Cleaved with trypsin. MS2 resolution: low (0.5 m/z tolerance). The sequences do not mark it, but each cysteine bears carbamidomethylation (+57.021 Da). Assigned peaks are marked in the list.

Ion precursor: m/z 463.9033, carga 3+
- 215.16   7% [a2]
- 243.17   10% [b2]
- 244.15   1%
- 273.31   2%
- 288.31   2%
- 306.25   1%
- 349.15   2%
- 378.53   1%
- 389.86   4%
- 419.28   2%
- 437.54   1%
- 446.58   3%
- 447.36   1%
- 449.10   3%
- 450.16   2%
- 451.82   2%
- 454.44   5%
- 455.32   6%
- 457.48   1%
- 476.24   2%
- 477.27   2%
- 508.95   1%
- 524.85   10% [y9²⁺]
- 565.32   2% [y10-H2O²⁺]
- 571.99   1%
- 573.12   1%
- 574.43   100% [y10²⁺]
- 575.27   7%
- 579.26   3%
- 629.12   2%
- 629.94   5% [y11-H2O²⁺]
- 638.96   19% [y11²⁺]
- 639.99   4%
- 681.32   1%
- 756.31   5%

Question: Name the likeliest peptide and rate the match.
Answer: IEVDTATDDRVR
Reliability: confident, 99%
Could also be: -

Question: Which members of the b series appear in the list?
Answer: b2.